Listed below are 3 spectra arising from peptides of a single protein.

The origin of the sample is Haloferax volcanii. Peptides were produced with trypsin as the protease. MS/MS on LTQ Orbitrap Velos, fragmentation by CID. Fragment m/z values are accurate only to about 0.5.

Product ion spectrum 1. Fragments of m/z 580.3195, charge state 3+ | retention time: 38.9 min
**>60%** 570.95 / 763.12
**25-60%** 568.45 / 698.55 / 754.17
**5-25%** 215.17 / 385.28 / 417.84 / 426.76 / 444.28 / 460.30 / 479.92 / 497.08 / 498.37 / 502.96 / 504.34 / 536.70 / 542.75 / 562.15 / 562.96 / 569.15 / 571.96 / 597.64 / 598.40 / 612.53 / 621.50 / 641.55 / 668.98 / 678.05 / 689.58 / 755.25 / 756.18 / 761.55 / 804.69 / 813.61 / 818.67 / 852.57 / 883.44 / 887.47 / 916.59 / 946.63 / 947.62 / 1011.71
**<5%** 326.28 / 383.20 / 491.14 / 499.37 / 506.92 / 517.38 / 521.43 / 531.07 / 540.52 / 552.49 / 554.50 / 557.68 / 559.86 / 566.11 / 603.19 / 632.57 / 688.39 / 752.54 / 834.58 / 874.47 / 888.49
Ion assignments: 215.17 is b2; 326.28 is b3-H2O; 385.28 is y3; 417.84 is y8-H2O(2+); 426.76 is y8(2+); 444.28 is b8(2+); 498.37 is y4; 499.37 is y4 M+1; 521.43 is b10(2+); 540.52 is y10(2+); 597.64 is y5 or y11(2+); 612.53 is b12-H2O(2+); 621.50 is b12(2+); 641.55 is y12(2+); 678.05 is b13(2+); 689.58 is y13-H2O(2+); 698.55 is y6 or y13(2+); 754.17 is y14-H2O(2+); 763.12 is y14(2+); 804.69 is y15-H2O(2+); 813.61 is y15(2+); 834.58 is y8-H2O; 852.57 is y8; 887.47 is b8; 888.49 is b8 M+1
ID: LTENSDRAPGTVIPLR (prob. 0.99)

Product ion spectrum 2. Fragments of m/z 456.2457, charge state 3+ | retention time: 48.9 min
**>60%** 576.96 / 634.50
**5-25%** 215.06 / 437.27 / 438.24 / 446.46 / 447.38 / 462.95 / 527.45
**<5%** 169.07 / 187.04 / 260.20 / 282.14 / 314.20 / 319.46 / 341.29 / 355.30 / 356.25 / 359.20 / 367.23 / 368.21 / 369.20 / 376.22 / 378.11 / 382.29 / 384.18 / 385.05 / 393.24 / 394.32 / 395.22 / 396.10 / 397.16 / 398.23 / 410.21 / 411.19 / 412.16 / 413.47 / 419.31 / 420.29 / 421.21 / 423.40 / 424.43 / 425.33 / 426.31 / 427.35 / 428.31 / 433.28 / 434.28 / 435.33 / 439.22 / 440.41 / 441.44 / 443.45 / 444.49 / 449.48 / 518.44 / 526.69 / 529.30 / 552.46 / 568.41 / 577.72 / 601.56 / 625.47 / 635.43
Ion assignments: 187.04 is a2; 215.06 is b2; 434.28 is y7(2+); 462.95 is y8(2+); 527.45 is y9(2+); 576.96 is y10(2+); 634.50 is y11(2+)
ID: VDVEGHELEVLK (prob. 0.99)

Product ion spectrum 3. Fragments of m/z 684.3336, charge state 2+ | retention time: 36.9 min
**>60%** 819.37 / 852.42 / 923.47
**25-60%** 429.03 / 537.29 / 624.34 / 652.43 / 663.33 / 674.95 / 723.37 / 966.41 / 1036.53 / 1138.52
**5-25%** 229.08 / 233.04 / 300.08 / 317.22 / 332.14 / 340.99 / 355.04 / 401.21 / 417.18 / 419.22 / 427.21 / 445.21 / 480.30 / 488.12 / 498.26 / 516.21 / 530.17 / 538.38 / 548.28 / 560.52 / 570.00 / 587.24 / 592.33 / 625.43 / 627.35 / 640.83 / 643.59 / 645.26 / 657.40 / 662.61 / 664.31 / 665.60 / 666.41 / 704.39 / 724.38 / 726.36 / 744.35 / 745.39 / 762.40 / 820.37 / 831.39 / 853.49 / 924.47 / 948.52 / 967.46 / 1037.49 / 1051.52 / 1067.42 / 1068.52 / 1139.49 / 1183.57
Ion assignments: 229.08 is y2-NH3; 300.08 is y3-NH3; 317.22 is y3; 332.14 is b3; 417.18 is a4; 427.21 is b4-H2O; 445.21 is b4; 480.30 is y4; 488.12 is a5; 498.26 is b5-H2O; 516.21 is b5; 537.29 is y5; 538.38 is y5 M+1; 592.33 is y11(2+); 624.34 is y6; 625.43 is y6 M+1; 627.35 is b6-H2O; 640.83 is y12(2+); 645.26 is b6; 674.95 is precursor-H2O(2+); 723.37 is y7; 724.38 is y7 M+1; 726.36 is b7-H2O; 744.35 is b7; 745.39 is b7 M+1; 831.39 is b8; 852.42 is y8; 853.49 is y8 M+1; 923.47 is y9; 924.47 is y9 M+1; 1036.53 is y10; 1037.49 is y10 M+1; 1051.52 is b10; 1183.57 is y11
ID: SPM[Oxidation]IAEVSGYAAR (prob. 0.99)

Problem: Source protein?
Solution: Hexuronic acid methyltransferase AglP (aglP, D4GYG5).

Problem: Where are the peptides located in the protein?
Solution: SPMIAEVSGYAAR (23-35), LTENSDRAPGTVIPLR (103-118), VDVEGHELEVLK (173-184).

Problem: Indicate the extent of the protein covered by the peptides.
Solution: Of the 239 residues in the protein, the peptides cover 41, or 17%.